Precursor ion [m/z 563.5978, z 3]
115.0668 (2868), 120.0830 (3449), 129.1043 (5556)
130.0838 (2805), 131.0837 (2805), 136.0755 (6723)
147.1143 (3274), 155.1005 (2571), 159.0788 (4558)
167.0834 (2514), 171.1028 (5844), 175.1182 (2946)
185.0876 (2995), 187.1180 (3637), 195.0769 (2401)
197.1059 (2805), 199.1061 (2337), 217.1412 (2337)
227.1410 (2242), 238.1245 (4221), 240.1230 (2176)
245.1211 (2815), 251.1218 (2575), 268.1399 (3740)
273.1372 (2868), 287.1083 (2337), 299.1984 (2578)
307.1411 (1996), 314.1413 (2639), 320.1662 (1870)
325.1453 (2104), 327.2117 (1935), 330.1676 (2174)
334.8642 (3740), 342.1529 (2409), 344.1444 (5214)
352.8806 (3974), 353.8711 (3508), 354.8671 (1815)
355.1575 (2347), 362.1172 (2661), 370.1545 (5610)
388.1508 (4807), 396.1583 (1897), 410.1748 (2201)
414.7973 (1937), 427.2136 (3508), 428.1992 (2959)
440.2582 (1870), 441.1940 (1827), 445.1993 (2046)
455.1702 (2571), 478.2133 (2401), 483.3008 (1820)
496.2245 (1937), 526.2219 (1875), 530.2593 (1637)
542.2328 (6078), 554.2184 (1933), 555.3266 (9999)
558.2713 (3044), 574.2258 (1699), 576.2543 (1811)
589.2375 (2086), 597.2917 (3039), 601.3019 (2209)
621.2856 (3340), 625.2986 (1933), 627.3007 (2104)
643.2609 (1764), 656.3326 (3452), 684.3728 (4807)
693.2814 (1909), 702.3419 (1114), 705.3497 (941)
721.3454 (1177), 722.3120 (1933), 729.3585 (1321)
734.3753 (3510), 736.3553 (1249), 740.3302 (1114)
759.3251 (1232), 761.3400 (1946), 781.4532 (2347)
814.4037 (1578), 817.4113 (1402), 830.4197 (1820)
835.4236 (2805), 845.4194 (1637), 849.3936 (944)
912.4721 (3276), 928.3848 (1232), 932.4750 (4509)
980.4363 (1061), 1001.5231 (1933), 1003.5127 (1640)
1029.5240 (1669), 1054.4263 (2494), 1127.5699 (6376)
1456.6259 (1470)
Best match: TGGGDPSANPTLDDMIK
Match confidence: 90%
PTMs: none | Molecular formula: C69H113N19O28S | Calculated mass: 1687.7723 Da | Mass error: -0.4 ppm | Matched intensity: 15% | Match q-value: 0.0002 | Species: Corynebacterium glutamicum | Measured neutral mass: 1687.772 Da
Assigned peaks: 130.0838 y1-NH3, 131.0837 a2, 147.1143 y1, 159.0788 b2, 245.1211 y4-NH3 2+, 388.1508 b5, 554.2184 b7-H2O, 621.2856 y5, 643.2609 b8, 734.3753 y6, 817.4113 y7-H2O, 835.4236 y7, 932.4750 y8

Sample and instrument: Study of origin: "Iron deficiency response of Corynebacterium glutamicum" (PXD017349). The sample derives from Corynebacterium glutamicum ATCC 13032. Recorded for this sample: strain: ATCC 13032; genotype: wild type; material: cells; medium: glucose minimal medium; time: late exponential phase; treatment: regular iron; dose: 36 µM iron. Enzymatic digestion was performed using trypsin. Mass spectrometer used: TripleTOF 6600.